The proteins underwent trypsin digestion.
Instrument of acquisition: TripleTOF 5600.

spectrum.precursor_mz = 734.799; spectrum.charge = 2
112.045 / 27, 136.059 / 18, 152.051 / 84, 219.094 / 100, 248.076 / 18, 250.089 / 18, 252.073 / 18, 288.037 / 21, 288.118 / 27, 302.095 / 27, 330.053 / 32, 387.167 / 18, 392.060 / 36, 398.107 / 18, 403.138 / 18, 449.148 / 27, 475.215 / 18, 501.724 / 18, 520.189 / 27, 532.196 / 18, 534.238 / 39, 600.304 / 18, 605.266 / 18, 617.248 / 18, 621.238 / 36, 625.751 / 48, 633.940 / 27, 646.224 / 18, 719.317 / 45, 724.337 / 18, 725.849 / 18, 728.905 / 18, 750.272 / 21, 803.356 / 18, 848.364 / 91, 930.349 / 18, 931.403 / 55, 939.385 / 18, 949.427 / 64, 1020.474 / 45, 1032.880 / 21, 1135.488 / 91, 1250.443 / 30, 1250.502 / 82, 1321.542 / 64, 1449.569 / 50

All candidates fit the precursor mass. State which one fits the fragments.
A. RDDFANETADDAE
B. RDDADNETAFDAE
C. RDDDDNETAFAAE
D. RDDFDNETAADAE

Pick A, RDDFANETADDAE.

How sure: 99%
Peak assignments:
m/z 219.094: y2+
m/z 449.148: y4+
m/z 520.189: y5+
m/z 621.238: y6+
m/z 750.272: y7+
m/z 387.167: b3+
m/z 534.238: b4+
m/z 605.266: b5+
m/z 719.317: b6+
m/z 848.364: b7+
m/z 1250.502: b11+
m/z 625.751: b11++
m/z 1321.542: b12+
m/z 931.403: b8-H2O+
m/z 501.724: b9-H2O++
m/z 617.248: b11-NH3++
m/z 288.118: int(TAD)